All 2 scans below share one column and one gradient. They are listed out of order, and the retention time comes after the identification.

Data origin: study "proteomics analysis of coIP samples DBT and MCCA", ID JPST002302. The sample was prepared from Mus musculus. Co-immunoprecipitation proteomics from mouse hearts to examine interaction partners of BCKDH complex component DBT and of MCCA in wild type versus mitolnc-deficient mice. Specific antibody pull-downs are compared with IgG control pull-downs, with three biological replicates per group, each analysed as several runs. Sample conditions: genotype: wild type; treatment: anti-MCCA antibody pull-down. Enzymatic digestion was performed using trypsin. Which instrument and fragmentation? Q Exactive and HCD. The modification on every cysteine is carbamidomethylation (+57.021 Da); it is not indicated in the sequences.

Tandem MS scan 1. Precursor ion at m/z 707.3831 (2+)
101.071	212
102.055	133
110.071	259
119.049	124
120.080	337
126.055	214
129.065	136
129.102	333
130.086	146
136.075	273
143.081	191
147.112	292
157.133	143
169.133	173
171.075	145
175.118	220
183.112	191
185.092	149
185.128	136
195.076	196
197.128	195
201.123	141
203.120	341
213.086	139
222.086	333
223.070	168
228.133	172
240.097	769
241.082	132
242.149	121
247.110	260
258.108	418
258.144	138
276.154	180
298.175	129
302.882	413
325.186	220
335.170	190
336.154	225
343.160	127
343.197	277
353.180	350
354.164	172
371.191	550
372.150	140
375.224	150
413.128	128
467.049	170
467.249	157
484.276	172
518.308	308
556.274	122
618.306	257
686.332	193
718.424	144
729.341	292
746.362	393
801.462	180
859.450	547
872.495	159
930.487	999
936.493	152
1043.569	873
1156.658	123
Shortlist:
1) (+42.01)-QSILAIQNEVEK, very likely, 85%
2) another sequence or form, long shot, 15%
Peak labels:
immonium Q: 101.071
immonium E: 102.055
y1-H2O: 129.102
y1-NH3: 130.086
a1: 143.081
y1: 147.112
internal-LA-CO: 157.133
b1: 171.075
internal-SI-H2O: 183.112
internal-LA: 185.128
internal-SI: 201.123
b2-H2O: 240.097
b2-NH3: 241.082
internal-IQ: 242.149
b2: 258.108
y2-H2O: 258.144
y2: 276.154
internal-NEV: 343.160
a3: 343.197
b3-H2O: 353.180
b3-NH3: 354.164
b3: 371.191
internal-QNE: 372.150
y3: 375.224
b4-NH3: 467.249
b4: 484.276
y5: 618.306
y6-NH3: 729.341
y6: 746.362
y7: 859.450
y8: 930.487
y9: 1043.569
y10: 1156.658
RT: 24.0 min

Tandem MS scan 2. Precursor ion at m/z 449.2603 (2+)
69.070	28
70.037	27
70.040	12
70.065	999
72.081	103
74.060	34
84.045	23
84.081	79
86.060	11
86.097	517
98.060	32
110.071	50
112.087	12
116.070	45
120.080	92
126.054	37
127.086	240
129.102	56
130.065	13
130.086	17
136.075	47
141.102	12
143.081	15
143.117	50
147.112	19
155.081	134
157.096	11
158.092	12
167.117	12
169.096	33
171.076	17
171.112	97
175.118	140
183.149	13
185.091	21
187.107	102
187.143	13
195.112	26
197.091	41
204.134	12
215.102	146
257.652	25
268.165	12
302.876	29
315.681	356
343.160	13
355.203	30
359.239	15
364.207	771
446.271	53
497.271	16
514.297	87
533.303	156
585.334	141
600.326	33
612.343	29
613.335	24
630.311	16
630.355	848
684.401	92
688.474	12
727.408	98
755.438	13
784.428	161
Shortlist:
1) IGPPSSAIR, near certain, 99%
Peak labels:
immonium P: 70.065
immonium L/I: 86.097
immonium R-NH3: 112.087
internal-GP-CO: 127.086
a2: 143.117
internal-GP: 155.081
internal-PS-CO: 157.096
y1-NH3: 158.092
internal-PP-CO: 167.117
b2: 171.112
y1: 175.118
internal-PS: 185.091
internal-PP: 195.112
b3: 268.165
y6(2+): 315.681
internal-PSSA: 343.160
y7-H2O(2+): 355.203
y3: 359.239
y7(2+): 364.207
y4: 446.271
y5: 533.303
y6-H2O: 612.343
y6: 630.355
y7: 727.408
y8: 784.428
RT: 12.5 min